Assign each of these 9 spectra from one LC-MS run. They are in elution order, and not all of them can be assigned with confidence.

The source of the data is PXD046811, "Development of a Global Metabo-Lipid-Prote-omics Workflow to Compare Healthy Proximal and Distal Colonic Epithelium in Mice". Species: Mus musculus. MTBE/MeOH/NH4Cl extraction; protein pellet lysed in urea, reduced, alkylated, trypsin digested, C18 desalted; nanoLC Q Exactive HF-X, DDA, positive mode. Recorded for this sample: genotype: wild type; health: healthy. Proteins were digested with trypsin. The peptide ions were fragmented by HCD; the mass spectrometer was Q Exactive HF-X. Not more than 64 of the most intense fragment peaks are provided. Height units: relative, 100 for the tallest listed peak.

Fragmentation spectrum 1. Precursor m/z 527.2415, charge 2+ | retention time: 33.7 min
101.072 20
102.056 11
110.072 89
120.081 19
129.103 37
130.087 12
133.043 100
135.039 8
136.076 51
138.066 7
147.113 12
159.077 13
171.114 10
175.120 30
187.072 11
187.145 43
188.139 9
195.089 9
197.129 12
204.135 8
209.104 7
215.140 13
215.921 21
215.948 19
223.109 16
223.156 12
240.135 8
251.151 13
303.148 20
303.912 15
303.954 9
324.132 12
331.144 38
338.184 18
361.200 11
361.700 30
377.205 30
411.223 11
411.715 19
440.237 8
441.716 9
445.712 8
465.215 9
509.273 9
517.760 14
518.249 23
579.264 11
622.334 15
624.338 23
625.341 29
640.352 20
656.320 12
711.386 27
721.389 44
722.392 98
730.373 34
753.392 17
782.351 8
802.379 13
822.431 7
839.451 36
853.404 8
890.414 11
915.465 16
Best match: EAAC[Carbamidomethyl]AQTFR
Posterior probability: 90%
Fragment matches:
101.072 20 immonium Q
102.056 11 a1
110.072 89 none
120.081 19 immonium F
129.103 37 none
130.087 12 none
133.043 100 immonium C(cam)
135.039 8 none
136.076 51 none
138.066 7 none
147.113 12 none
159.077 13 none
171.114 10 none
175.120 30 y1
187.072 11 none
187.145 43 none
188.139 9 none
195.089 9 none
197.129 12 none
204.135 8 none
209.104 7 none
215.140 13 none
215.921 21 none
215.948 19 none
223.109 16 none
223.156 12 none
240.135 8 none
251.151 13 none
303.148 20 none
303.912 15 none
303.954 9 none
324.132 12 none
331.144 38 none
338.184 18 none
361.200 11 none
361.700 30 none
377.205 30 none
411.223 11 none
411.715 19 none
440.237 8 none
441.716 9 none
445.712 8 none
465.215 9 none
509.273 9 none
517.760 14 none
518.249 23 none
579.264 11 none
622.334 15 y5
624.338 23 none
625.341 29 none
640.352 20 none
656.320 12 none
711.386 27 none
721.389 44 none
722.392 98 none
730.373 34 none
753.392 17 none
782.351 8 y6
802.379 13 none
822.431 7 none
839.451 36 none
853.404 8 y7
890.414 11 none
915.465 16 none
Probable co-eluting peptide: TLQASLHQR (2+), giving b2 215.14, y3 440.24, y5 640.35, y6 711.39, y7 839.45

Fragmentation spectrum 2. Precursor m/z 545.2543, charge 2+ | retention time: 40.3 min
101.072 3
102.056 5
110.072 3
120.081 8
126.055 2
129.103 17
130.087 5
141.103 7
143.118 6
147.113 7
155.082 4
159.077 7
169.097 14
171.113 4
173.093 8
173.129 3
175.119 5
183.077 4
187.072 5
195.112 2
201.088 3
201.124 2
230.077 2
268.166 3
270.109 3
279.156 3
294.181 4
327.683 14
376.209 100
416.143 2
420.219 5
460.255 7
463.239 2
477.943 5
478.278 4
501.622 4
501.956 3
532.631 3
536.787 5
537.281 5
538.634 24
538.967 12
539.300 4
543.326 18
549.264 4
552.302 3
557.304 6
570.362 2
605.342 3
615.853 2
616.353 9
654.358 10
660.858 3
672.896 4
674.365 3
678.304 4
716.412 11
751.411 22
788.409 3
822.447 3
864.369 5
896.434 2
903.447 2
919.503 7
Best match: EGDPDTLSQK
Posterior probability: 90%
Fragment matches:
101.072 3 immonium Q
102.056 5 a1
110.072 3 none
120.081 8 none
126.055 2 none
129.103 17 y1-H2O
130.087 5 y1-NH3
141.103 7 none
143.118 6 none
147.113 7 y1
155.082 4 none
159.077 7 a2
169.097 14 none
171.113 4 none
173.093 8 none
173.129 3 none
175.119 5 none
183.077 4 none
187.072 5 b2
195.112 2 none
201.088 3 none
201.124 2 none
230.077 2 none
268.166 3 none
270.109 3 none
279.156 3 none
294.181 4 none
327.683 14 none
376.209 100 none
416.143 2 none
420.219 5 none
460.255 7 none
463.239 2 none
477.943 5 none
478.278 4 none
501.622 4 none
501.956 3 none
532.631 3 none
536.787 5 none
537.281 5 none
538.634 24 none
538.967 12 none
539.300 4 none
543.326 18 none
549.264 4 none
552.302 3 none
557.304 6 none
570.362 2 none
605.342 3 none
615.853 2 none
616.353 9 none
654.358 10 none
660.858 3 none
672.896 4 none
674.365 3 none
678.304 4 none
716.412 11 none
751.411 22 none
788.409 3 y7
822.447 3 none
864.369 5 none
896.434 2 none
903.447 2 y8
919.503 7 none
Probable co-eluting peptide: GKLATVAQGEEESASR (3+), giving y1 175.12, y4 420.22, y5 549.26, b6 570.36, y6 678.30, y8 864.37

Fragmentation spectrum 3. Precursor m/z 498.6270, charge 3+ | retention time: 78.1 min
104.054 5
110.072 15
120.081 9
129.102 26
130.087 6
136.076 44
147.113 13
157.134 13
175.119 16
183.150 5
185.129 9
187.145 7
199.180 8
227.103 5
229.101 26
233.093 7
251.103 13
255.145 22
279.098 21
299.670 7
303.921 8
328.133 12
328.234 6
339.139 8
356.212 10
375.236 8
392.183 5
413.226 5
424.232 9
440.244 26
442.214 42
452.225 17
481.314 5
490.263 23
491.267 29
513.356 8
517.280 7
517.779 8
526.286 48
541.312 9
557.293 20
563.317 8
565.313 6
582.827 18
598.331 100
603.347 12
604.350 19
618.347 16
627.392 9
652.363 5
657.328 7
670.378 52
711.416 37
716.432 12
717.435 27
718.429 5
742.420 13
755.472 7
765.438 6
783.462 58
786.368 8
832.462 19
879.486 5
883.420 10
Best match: KGLEELLIGGSHLK
Posterior probability: 90%
Fragment matches:
104.054 5 none
110.072 15 immonium H
120.081 9 none
129.102 26 y1-H2O
130.087 6 y1-NH3
136.076 44 none
147.113 13 y1
157.134 13 none
175.119 16 none
183.150 5 none
185.129 9 none
187.145 7 none
199.180 8 none
227.103 5 none
229.101 26 none
233.093 7 none
251.103 13 none
255.145 22 none
279.098 21 none
299.670 7 y6(2+)
303.921 8 none
328.133 12 none
328.234 6 none
339.139 8 int GGSH
356.212 10 y7(2+)
375.236 8 none
392.183 5 none
413.226 5 none
424.232 9 none
440.244 26 none
442.214 42 none
452.225 17 none
481.314 5 none
490.263 23 none
491.267 29 none
513.356 8 none
517.280 7 none
517.779 8 none
526.286 48 none
541.312 9 y5
557.293 20 b5
563.317 8 none
565.313 6 none
582.827 18 none
598.331 100 y6
603.347 12 none
604.350 19 none
618.347 16 none
627.392 9 none
652.363 5 b6-H2O
657.328 7 none
670.378 52 b6
711.416 37 y7
716.432 12 none
717.435 27 none
718.429 5 none
742.420 13 none
755.472 7 a7
765.438 6 none
783.462 58 b7
786.368 8 none
832.462 19 none
879.486 5 none
883.420 10 none
Probable co-eluting peptide: YDLLDVTR (2+), giving y1 175.12, b2 279.10, y3 375.24, b3 392.18, y4 490.26, y5 603.35, y6 716.43

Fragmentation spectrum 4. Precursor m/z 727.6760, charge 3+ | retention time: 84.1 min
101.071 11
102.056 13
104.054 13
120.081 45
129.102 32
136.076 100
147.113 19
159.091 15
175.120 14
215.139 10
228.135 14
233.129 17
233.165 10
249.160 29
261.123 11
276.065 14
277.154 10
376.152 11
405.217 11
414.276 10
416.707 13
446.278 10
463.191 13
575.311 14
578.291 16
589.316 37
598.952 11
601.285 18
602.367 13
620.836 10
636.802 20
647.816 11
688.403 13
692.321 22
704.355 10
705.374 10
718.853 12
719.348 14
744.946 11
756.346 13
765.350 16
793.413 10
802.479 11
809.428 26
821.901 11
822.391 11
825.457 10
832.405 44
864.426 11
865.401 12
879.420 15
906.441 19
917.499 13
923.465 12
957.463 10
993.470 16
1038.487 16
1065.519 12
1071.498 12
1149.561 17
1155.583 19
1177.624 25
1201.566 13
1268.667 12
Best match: KTGSYIYEEFMPTDGTDVK
Posterior probability: 60%
Fragment matches:
101.071 11 none
102.056 13 immonium E
104.054 13 immonium M
120.081 45 immonium F
129.102 32 y1-H2O
136.076 100 immonium Y
147.113 19 y1
159.091 15 none
175.120 14 none
215.139 10 none
228.135 14 none
233.129 17 none
233.165 10 none
249.160 29 none
261.123 11 none
276.065 14 none
277.154 10 none
376.152 11 none
405.217 11 none
414.276 10 none
416.707 13 y8(2+)
446.278 10 none
463.191 13 none
575.311 14 none
578.291 16 none
589.316 37 none
598.952 11 none
601.285 18 b10-NH3(2+)
602.367 13 none
620.836 10 none
636.802 20 none
647.816 11 none
688.403 13 none
692.321 22 none
704.355 10 none
705.374 10 none
718.853 12 none
719.348 14 none
744.946 11 none
756.346 13 none
765.350 16 b13-H2O(2+)
793.413 10 none
802.479 11 none
809.428 26 none
821.901 11 none
822.391 11 none
825.457 10 none
832.405 44 y8
864.426 11 none
865.401 12 none
879.420 15 none
906.441 19 none
917.499 13 none
923.465 12 none
957.463 10 none
993.470 16 none
1038.487 16 none
1065.519 12 none
1071.498 12 b9
1149.561 17 none
1155.583 19 none
1177.624 25 none
1201.566 13 none
1268.667 12 none

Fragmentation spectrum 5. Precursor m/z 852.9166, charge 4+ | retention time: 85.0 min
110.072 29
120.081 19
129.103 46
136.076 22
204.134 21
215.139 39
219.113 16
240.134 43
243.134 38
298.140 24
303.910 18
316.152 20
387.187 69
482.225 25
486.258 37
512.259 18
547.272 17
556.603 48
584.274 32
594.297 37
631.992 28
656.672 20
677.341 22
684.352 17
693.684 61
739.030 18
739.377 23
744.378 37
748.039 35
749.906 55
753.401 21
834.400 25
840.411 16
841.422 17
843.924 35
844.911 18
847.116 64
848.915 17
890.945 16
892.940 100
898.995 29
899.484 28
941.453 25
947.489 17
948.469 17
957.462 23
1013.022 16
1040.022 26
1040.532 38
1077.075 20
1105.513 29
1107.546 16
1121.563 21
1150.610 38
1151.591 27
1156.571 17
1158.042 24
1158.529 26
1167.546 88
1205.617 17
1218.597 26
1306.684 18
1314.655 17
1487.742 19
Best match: RVALMGGSHGGFLSC[Carbamidomethyl]HLIGQYPETYSAC[Carbamidomethyl]IAR
Posterior probability: 90%
Fragment matches:
110.072 29 immonium H
120.081 19 immonium F
129.103 46 none
136.076 22 immonium Y
204.134 21 none
215.139 39 none
219.113 16 none
240.134 43 none
243.134 38 none
298.140 24 none
303.910 18 none
316.152 20 none
387.187 69 none
482.225 25 none
486.258 37 none
512.259 18 b11(2+)
547.272 17 none
556.603 48 b16(3+)
584.274 32 y10(2+)
594.297 37 b17(3+)
631.992 28 b18(3+)
656.672 20 none
677.341 22 y6
684.352 17 none
693.684 61 b20(3+)
739.030 18 none
739.377 23 none
744.378 37 none
748.039 35 b21(3+)
749.906 55 none
753.401 21 none
834.400 25 b16(2+)
840.411 16 y7
841.422 17 none
843.924 35 none
844.911 18 none
847.116 64 none
848.915 17 none
890.945 16 b17(2+)
892.940 100 none
898.995 29 none
899.484 28 none
941.453 25 y8
947.489 17 b18(2+)
948.469 17 none
957.462 23 none
1013.022 16 none
1040.022 26 b20(2+)
1040.532 38 b20(2+)+i
1077.075 20 none
1105.513 29 none
1107.546 16 none
1121.563 21 b21(2+)
1150.610 38 none
1151.591 27 none
1156.571 17 none
1158.042 24 none
1158.529 26 none
1167.546 88 y10
1205.617 17 none
1218.597 26 none
1306.684 18 none
1314.655 17 none
1487.742 19 none

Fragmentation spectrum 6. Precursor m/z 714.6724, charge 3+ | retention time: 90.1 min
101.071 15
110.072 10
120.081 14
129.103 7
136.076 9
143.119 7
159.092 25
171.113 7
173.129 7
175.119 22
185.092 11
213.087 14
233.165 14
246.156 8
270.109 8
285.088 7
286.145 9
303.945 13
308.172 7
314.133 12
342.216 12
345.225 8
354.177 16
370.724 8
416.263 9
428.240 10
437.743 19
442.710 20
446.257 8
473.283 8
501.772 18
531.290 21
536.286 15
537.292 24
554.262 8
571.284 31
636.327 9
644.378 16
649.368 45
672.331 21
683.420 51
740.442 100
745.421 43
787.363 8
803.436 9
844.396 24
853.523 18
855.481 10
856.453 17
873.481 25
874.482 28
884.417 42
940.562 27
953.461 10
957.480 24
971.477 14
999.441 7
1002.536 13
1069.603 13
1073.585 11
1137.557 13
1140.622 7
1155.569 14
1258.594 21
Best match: TGIRDWDLWDPDTPPSDR
Posterior probability: 90%
Fragment matches:
101.071 15 none
110.072 10 none
120.081 14 none
129.103 7 none
136.076 9 none
143.119 7 none
159.092 25 immonium W
171.113 7 none
173.129 7 none
175.119 22 y1
185.092 11 none
213.087 14 none
233.165 14 none
246.156 8 none
270.109 8 none
285.088 7 none
286.145 9 y5(2+)
303.945 13 none
308.172 7 none
314.133 12 int PDT
342.216 12 none
345.225 8 none
354.177 16 none
370.724 8 none
416.263 9 none
428.240 10 none
437.743 19 none
442.710 20 y8(2+)
446.257 8 none
473.283 8 none
501.772 18 none
531.290 21 none
536.286 15 none
537.292 24 none
554.262 8 y5-NH3
571.284 31 y5
636.327 9 none
644.378 16 none
649.368 45 none
672.331 21 y6
683.420 51 none
740.442 100 none
745.421 43 none
787.363 8 y7
803.436 9 none
844.396 24 b7
853.523 18 none
855.481 10 none
856.453 17 none
873.481 25 none
874.482 28 none
884.417 42 y8
940.562 27 none
953.461 10 none
957.480 24 b8
971.477 14 none
999.441 7 y9
1002.536 13 none
1069.603 13 none
1073.585 11 none
1137.557 13 none
1140.622 7 none
1155.569 14 none
1258.594 21 b10
Probable co-eluting peptide: GIHVEIPGAQAESLGPLQVAR (3+), giving b2 171.11, y2 246.16, b3 308.17, y3 345.23, y4 473.28, b5 536.29, b6 649.37, y6 683.42, y7 740.44, y8 853.52, b9 874.48, y9 940.56, b10 1002.54, y10 1069.60

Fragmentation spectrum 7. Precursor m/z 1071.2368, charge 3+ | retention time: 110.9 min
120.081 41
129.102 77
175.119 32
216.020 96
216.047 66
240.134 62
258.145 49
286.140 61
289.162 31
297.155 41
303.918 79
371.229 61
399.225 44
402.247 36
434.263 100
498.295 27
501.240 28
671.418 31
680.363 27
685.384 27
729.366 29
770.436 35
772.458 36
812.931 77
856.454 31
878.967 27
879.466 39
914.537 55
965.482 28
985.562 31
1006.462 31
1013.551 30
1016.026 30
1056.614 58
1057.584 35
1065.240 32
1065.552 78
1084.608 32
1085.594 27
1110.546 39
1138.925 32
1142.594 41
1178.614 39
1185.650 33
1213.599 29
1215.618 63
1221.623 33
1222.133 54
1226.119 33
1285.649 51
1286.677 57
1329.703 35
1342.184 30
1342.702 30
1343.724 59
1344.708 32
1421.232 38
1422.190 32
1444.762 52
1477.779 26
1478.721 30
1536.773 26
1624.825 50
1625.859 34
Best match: EKISALQSAGVVVSMSPAQLGTTIYKEFEK
Posterior probability: 90%
Fragment matches:
120.081 41 immonium F
129.102 77 y1-H2O
175.119 32 none
216.020 96 none
216.047 66 none
240.134 62 b2-H2O
258.145 49 b2
286.140 61 none
289.162 31 none
297.155 41 int PAQ
303.918 79 none
371.229 61 b3
399.225 44 none
402.247 36 none
434.263 100 none
498.295 27 none
501.240 28 none
671.418 31 none
680.363 27 y5
685.384 27 b14(2+)
729.366 29 none
770.436 35 b7
772.458 36 none
812.931 77 y14(2+)
856.454 31 y15(2+)
878.967 27 none
879.466 39 none
914.537 55 none
965.482 28 y17(2+)
985.562 31 none
1006.462 31 none
1013.551 30 none
1016.026 30 none
1056.614 58 none
1057.584 35 none
1065.240 32 prec-H2O(3+)
1065.552 78 prec-NH3(3+)
1084.608 32 b11
1085.594 27 none
1110.546 39 none
1138.925 32 none
1142.594 41 y21(2+)
1178.614 39 none
1185.650 33 none
1213.599 29 none
1215.618 63 y10
1221.623 33 y23(2+)
1222.133 54 y23(2+)+i
1226.119 33 none
1285.649 51 y24(2+)
1286.677 57 none
1329.703 35 none
1342.184 30 y25(2+)
1342.702 30 none
1343.724 59 none
1344.708 32 none
1421.232 38 y27(2+)
1422.190 32 none
1444.762 52 none
1477.779 26 y28(2+)
1478.721 30 none
1536.773 26 none
1624.825 50 none
1625.859 34 none

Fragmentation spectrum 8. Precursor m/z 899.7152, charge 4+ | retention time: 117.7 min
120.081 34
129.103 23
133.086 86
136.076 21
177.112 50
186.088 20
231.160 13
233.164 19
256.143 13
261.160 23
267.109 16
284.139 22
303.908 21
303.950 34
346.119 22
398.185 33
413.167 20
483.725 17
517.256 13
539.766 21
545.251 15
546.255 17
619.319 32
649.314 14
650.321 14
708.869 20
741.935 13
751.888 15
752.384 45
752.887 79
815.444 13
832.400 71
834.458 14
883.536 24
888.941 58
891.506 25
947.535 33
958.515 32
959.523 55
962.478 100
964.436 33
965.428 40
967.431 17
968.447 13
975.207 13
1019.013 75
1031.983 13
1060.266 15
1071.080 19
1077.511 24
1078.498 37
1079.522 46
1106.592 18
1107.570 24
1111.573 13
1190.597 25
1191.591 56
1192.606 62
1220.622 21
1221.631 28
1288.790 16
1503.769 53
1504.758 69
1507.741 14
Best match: LKGQMIYLPEADSILFLC[Carbamidomethyl]SPSVMNLDDLTRR
Posterior probability: 90%
Fragment matches:
120.081 34 immonium F
129.103 23 none
133.086 86 none
136.076 21 immonium Y
177.112 50 none
186.088 20 none
231.160 13 none
233.164 19 none
256.143 13 none
261.160 23 none
267.109 16 none
284.139 22 none
303.908 21 none
303.950 34 none
346.119 22 none
398.185 33 none
413.167 20 int PEAD
483.725 17 none
517.256 13 none
539.766 21 none
545.251 15 none
546.255 17 none
619.319 32 none
649.314 14 none
650.321 14 none
708.869 20 y12(2+)
741.935 13 none
751.888 15 none
752.384 45 y13(2+)
752.887 79 y13(2+)+i
815.444 13 none
832.400 71 y14(2+)
834.458 14 b7
883.536 24 none
888.941 58 y15(2+)
891.506 25 none
947.535 33 b8
958.515 32 b17-NH3(2+)
959.523 55 none
962.478 100 y16(2+)
964.436 33 none
965.428 40 none
967.431 17 none
968.447 13 none
975.207 13 none
1019.013 75 y17(2+)
1031.983 13 none
1060.266 15 none
1071.080 19 none
1077.511 24 none
1078.498 37 none
1079.522 46 none
1106.592 18 none
1107.570 24 none
1111.573 13 none
1190.597 25 none
1191.591 56 none
1192.606 62 none
1220.622 21 none
1221.631 28 none
1288.790 16 none
1503.769 53 y13
1504.758 69 none
1507.741 14 none
Probable co-eluting peptide: HEPVGVC[Carbamidomethyl]GQIIPWNFPLVMQGWK (3+), giving b2 267.11, b6 619.32, y5 649.31, b9 964.44, b10 1077.51, b11 1190.60

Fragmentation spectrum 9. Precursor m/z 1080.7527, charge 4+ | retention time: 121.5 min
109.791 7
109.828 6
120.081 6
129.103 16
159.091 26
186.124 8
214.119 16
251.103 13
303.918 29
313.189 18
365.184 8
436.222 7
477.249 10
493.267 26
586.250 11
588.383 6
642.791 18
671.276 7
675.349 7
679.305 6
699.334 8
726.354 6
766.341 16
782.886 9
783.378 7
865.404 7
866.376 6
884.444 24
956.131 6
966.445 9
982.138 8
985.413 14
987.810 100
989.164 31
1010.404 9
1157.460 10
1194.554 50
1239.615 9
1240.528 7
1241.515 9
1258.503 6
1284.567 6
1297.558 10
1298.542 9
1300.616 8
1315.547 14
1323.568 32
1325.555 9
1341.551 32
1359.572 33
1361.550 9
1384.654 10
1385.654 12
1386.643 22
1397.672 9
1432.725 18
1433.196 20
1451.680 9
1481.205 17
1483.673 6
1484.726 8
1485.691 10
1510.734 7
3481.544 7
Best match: DYWTYHGSFTTPPC[Carbamidomethyl]EEC[Carbamidomethyl]IVWLLLKEPMTVSSDQMAK
Posterior probability: 90%
Fragment matches:
109.791 7 none
109.828 6 none
120.081 6 immonium F
129.103 16 y1-H2O
159.091 26 immonium W
186.124 8 none
214.119 16 none
251.103 13 a2
303.918 29 none
313.189 18 none
365.184 8 none
436.222 7 none
477.249 10 y4
493.267 26 none
586.250 11 none
588.383 6 none
642.791 18 none
671.276 7 b11-H2O(2+)
675.349 7 none
679.305 6 y6
699.334 8 none
726.354 6 y13(2+)
766.341 16 y7
782.886 9 y14(2+)
783.378 7 none
865.404 7 y8
866.376 6 none
884.444 24 none
956.131 6 none
966.445 9 y9
982.138 8 none
985.413 14 none
987.810 100 y25(3+)
989.164 31 none
1010.404 9 b8
1157.460 10 b9
1194.554 50 y11
1239.615 9 y21(2+)
1240.528 7 b10-H2O
1241.515 9 none
1258.503 6 b10
1284.567 6 none
1297.558 10 none
1298.542 9 none
1300.616 8 none
1315.547 14 none
1323.568 32 y12
1325.555 9 none
1341.551 32 b11-H2O
1359.572 33 b11
1361.550 9 none
1384.654 10 none
1385.654 12 none
1386.643 22 none
1397.672 9 none
1432.725 18 none
1433.196 20 none
1451.680 9 y13
1481.205 17 y25(2+)
1483.673 6 none
1484.726 8 none
1485.691 10 none
1510.734 7 none
3481.544 7 none